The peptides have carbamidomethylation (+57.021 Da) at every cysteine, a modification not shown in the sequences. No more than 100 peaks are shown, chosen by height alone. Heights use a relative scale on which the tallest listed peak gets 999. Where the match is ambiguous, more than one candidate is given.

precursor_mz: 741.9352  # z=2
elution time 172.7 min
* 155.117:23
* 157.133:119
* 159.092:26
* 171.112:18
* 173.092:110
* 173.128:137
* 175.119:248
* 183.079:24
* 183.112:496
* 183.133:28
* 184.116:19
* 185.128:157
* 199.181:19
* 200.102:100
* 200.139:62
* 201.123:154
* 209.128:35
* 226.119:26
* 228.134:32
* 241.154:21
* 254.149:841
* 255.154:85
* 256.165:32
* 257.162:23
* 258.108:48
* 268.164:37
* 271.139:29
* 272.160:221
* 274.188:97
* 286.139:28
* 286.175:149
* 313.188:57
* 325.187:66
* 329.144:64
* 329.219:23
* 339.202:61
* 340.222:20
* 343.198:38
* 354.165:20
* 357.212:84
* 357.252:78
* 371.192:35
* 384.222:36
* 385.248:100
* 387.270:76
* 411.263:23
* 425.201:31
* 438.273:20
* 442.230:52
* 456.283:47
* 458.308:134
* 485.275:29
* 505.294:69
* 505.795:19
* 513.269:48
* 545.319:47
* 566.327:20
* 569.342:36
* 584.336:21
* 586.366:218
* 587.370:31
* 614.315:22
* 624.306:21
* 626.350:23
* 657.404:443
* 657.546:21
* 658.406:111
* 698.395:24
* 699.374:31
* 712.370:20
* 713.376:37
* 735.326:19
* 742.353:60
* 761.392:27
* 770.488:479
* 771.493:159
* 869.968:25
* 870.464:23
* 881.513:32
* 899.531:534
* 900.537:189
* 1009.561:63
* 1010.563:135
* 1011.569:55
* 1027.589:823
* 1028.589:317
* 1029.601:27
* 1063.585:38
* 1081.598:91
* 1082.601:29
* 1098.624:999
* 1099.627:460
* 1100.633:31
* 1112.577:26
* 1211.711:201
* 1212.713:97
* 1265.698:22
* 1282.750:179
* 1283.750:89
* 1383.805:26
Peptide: VTALAQELAQAIVR (0.99)
Modified residues: none
Elemental formula: C65H115N19O20
Calculated monoisotopic mass: 1481.8566 Da
Precursor error: -0.5 ppm
Matched intensity: 89%
Source protein: Arginine biosynthesis bifunctional protein ArgJ (argJ, Q1LIN7)
Species: Cupriavidus metallidurans
Precursor neutral mass: 1481.856 Da
Residues whose order the peaks leave open: none
Ion assignments: 175.119 [y1+] | 274.188 [y2+] | 387.270 [y3+] | 458.308 [y4+] | 586.366 [y5+] | 657.404 [y6+] | 770.488 [y7+] | 899.531 [y8+] | 1027.589 [y9+] | 1098.624 [y10+] | 1211.711 [y11+] | 1282.750 [y12+] | 1383.805 [y13+] | 201.123 [b2+] | 272.160 [b3+] | 385.248 [b4+] | 456.283 [b5+] | 584.336 [b6+] | 713.376 [b7+] | 257.162 [y2-NH3+] | 569.342 [y5-NH3+] | 881.513 [y8-H2O+] | 1010.563 [y9-NH3+] | 505.294 [y9-H2O++] | 1081.598 [y10-NH3+] | 183.112 [b2-H2O+] | 254.149 [b3-H2O+] | 438.273 [b5-H2O+] | 566.327 [b6-H2O+] | 173.128 [a2+] | 357.252 [a4+] | 157.133 [int(AL-CO)] | 173.092 [int(TA)] | 185.128 [int(AL)] | 200.102 [int(AQ)] | 256.165 [int(ALA)] | 258.108 [int(QE)] | 268.164 [int(TAL-H2O)] | 271.139 [int(AQA)] | 286.175 [int(TAL)] | 313.188 [int(LAQ)] | 329.144 [int(AQE)] | 357.212 [int(TALA)] | 371.192 [int(QEL)] | 384.222 [int(ALAQ)] | 442.230 [int(LAQE)] | 184.116 [b2-H2O+ 13C] | 255.154 [b3-H2O+ 13C] | 505.795 [y9-H2O++ 13C] | 587.370 [y5+ 13C] | 658.406 [y6+ 13C] | 771.493 [y7+ 13C] | 900.537 [y8+ 13C] | 1011.569 [y9-NH3+ 13C] | 1028.589 [y9+ 13C] | 1029.601 [y9+ 13C2] | 1082.601 [y10-NH3+ 13C] | 1099.627 [y10+ 13C] | 1100.633 [y10+ 13C2] | 1212.713 [y11+ 13C] | 1283.750 [y12+ 13C]

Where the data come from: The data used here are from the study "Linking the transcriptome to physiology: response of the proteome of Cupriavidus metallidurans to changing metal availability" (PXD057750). Material from Cupriavidus metallidurans CH34 was analysed. Conditions of this sample: medium: Tris-buffered mineral salt medium with sodium gluconate. The digesting enzyme was trypsin. Spectra were acquired by HCD fragmentation; the instrument was Orbitrap Exploris 480.